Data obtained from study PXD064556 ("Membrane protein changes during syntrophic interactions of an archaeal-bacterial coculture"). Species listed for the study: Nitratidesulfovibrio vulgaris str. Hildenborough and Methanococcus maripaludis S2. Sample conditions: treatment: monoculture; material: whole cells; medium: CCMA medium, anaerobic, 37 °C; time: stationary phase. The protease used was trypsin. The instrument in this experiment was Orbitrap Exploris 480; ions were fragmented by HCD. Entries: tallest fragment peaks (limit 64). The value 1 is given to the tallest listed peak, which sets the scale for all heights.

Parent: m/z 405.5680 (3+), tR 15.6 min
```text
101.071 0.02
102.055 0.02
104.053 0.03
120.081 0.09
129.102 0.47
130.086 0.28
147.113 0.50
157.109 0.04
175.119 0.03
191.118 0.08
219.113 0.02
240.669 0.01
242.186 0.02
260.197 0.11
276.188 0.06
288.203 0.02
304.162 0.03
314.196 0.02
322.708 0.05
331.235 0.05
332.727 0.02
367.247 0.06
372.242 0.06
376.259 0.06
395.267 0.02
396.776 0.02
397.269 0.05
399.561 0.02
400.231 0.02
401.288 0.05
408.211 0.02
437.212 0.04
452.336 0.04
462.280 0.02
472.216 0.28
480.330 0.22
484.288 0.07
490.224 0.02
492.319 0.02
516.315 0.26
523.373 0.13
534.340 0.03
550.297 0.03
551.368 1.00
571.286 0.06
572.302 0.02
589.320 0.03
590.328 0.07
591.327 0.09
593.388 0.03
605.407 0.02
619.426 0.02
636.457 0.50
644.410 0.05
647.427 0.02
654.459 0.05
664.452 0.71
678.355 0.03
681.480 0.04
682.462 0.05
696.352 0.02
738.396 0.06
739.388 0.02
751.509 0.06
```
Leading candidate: ERADVKDILR
Probability correct: 90%
Close rivals: none
PTMs: none
Molecular formula: C51H91N17O17
Precursor mass error: +3.5 ppm
Share of listed intensity explained: 15%
Bonds covered: 6 of 9
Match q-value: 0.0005
From protein: Transcription termination factor FttA (fttA, Q6LZD5)
Residues: 153-162
Taxon: Methanococcus maripaludis
Neutral mass: 1213.682 Da
Order not fixed by the main ion series: E1-D4
Fragment annotation: 102.055 is a1 | 157.109 is y1-18 | 175.119 is y1 | 288.203 is y2 | 314.196 is y5-17^2 | 322.708 is y5^2 | 372.242 is y6^2 | 399.561 is parent-18^3 | 401.288 is y3 | 472.216 is b4 | 516.315 is y4 | 571.286 is b5 | 644.410 is y5